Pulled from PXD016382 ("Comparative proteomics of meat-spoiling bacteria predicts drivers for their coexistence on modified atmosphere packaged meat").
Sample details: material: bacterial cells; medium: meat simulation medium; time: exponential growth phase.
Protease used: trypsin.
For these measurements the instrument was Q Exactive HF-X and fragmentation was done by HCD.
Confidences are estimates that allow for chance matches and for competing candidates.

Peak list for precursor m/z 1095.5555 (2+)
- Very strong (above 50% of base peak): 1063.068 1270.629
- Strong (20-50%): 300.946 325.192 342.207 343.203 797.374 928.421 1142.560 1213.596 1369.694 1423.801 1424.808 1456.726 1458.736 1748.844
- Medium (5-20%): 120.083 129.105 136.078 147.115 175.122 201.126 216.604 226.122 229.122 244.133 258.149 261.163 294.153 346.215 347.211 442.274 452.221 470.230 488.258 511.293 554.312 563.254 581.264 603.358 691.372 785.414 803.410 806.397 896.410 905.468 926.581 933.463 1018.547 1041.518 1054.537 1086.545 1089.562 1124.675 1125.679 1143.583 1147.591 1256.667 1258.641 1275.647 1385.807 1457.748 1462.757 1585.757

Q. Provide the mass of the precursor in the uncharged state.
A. Neutral mass: 2189.096 Da; formula: (m/z − 1.00728) × 2.

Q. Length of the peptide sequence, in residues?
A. The peptide is 21 residues long.

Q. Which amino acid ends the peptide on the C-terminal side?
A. Arginine, written R.

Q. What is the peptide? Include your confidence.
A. GVSVVYESVGATLMSSFEATR
Posterior probability: 99%

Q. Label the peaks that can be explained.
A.
- 120.083: immonium F
- 129.105: a2
- 136.078: immonium Y
- 175.122: y1
- 226.122: b3-H2O
- 244.133: b3
- 325.192: b4-H2O
- 343.203: b4
- 347.211: y3
- 442.274: b5
- 797.374: y7
- 803.410: b8-H2O
- 928.421: y8
- 1041.518: y9
- 1086.545: precursor-H2O^2
- 1142.560: y10
- 1213.596: y11
- 1270.629: y12
- 1369.694: y13
- 1456.726: y14
- 1462.757: b15-H2O
- 1585.757: y15
- 1748.844: y16

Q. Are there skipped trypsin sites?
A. Zero.

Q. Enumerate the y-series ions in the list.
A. y1, y3, y7, y8, y9, y10, y11, y12, y13, y14, y15 and y16.

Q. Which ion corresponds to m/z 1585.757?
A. Ion: y15. m/z: 1585.757. Corresponds to the last 15 residues (ESVGATLMSSFEATR), charge 1+.

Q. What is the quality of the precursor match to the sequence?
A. The theoretical value, m/z 1095.5410, yields a relative error of +13.2 ppm.